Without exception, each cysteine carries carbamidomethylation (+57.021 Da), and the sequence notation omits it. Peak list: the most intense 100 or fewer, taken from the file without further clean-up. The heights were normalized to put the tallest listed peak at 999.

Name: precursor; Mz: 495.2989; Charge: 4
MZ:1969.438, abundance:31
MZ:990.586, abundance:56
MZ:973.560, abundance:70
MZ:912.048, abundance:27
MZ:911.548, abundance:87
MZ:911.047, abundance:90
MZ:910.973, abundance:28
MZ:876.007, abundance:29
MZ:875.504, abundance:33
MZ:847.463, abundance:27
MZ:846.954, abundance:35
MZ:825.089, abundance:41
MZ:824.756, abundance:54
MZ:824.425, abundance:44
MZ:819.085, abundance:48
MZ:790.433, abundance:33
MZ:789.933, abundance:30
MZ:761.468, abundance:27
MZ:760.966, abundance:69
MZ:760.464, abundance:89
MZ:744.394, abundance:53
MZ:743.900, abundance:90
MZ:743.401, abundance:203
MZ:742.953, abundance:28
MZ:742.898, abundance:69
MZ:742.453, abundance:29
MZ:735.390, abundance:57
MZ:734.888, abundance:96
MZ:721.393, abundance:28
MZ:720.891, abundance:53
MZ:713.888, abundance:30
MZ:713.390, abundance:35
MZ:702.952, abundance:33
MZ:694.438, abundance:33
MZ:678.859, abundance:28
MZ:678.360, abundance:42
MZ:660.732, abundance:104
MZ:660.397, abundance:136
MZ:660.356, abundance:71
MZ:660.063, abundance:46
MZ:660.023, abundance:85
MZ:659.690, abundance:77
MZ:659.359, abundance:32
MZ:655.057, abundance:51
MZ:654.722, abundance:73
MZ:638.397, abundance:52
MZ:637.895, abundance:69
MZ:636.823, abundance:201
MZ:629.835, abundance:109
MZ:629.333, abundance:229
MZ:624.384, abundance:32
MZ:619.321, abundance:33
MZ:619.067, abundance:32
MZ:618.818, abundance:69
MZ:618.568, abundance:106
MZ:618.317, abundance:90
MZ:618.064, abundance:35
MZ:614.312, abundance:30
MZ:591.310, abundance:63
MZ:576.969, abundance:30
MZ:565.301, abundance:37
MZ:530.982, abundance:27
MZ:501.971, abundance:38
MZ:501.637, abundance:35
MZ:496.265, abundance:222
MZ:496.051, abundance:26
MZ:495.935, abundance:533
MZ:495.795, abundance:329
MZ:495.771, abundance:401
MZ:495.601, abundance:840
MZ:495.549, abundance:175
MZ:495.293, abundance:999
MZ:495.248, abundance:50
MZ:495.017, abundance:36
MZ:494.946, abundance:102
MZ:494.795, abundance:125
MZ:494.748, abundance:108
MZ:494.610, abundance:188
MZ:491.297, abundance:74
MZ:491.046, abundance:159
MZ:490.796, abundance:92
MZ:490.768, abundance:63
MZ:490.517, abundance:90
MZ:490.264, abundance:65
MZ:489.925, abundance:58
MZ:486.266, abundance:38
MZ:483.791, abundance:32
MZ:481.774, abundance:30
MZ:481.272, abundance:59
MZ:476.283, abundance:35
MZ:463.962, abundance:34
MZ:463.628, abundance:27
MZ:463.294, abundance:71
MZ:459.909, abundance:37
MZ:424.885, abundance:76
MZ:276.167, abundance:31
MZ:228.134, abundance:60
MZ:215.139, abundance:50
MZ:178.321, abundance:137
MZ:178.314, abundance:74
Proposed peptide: LVEHKKDVVILLDSITR, 99%
PTMs: none | Calculated mass: 1977.1623 Da | Precursor error: +2.1 ppm | Explained intensity: 16% | Bond coverage: 9 of 16 | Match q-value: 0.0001
Ions assigned:
491.05	prec-NH3⁴⁺
490.80	prec-H2O⁴⁺
911.05	c16²⁺
760.46	c13²⁺
911.55	c16²⁺ iso1
491.30	prec-NH3⁴⁺ iso1
463.29	b12³⁺
637.90	b11²⁺
760.97	c13²⁺ iso1
591.31	y5
638.40	b11²⁺ iso1
660.06	prec³⁺
501.97	b13³⁺ iso1
476.28	y4
501.64	b13³⁺
463.96	b12³⁺ iso2
694.44	b12²⁺
702.95	c12²⁺
875.50	z15²⁺
483.79	c8²⁺
624.38	c5
276.17	y2
742.45	z13²⁺
876.01	z15²⁺ iso1
742.95	z13²⁺ iso1
463.63	b12³⁺ iso1
761.47	c13²⁺ iso2
912.05	c16²⁺ iso2

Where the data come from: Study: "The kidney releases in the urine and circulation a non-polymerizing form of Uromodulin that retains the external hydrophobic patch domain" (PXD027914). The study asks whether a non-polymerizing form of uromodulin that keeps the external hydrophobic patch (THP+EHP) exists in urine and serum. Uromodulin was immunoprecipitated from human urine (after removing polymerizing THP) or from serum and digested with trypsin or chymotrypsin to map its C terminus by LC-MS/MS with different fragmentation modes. The sample: organism: Homo sapiens; method: Orbitrap Fusion Lumos, trypsin digest, EThcD. Proteins were cut into peptides with trypsin. The fragmentation method was EThcD.